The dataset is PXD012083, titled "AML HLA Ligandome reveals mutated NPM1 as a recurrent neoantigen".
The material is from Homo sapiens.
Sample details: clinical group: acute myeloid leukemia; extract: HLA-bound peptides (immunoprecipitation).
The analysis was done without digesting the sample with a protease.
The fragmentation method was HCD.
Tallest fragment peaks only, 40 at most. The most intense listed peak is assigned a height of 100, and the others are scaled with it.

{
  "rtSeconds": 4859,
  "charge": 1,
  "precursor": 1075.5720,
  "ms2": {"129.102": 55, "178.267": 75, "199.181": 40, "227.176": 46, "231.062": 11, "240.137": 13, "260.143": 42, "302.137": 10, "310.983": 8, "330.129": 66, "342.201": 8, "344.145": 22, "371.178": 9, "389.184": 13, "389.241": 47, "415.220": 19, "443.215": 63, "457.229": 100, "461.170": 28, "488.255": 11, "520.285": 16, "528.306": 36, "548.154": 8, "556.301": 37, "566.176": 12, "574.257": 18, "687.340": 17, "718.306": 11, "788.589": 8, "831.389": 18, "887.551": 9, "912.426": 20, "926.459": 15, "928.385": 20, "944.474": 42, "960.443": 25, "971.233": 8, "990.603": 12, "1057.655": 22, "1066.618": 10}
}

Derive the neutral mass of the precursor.
Taking the proton mass 1.00728 off the m/z and then multiplying by 1 gives 1074.565 Da.

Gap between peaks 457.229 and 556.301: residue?
The distance between the peaks is 99.072, which fits the residue mass of valine (V), 99.068.

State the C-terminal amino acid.
The residue is leucine or isoleucine (L/I).

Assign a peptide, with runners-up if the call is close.
IIDDVMKEL
Reliability: 99%
Could also be: none

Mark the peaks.
199.181 a(2); 227.176 b(2); 330.129 int(DDV); 342.201 b(3); 344.145 int(IDD); 371.178 int(MKE-H2O); 389.184 int(MKE); 389.241 y(3); 443.215 int(IDDV); 457.229 b(4); 461.170 int(DDVM); 488.255 int(VMKE); 520.285 y(4); 528.306 a(5); 556.301 b(5); 687.340 b(6); 831.389 y(7)-H2O; 926.459 b(8)-H2O; 944.474 b(8)

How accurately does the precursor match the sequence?
From the calculated m/z, 1075.5704, an error of +1.5 ppm follows.

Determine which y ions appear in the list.
y3 and y4.

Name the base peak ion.
For m/z 457.229, the assignment is b(4): the first 4 residues (IIDD), charge 1+.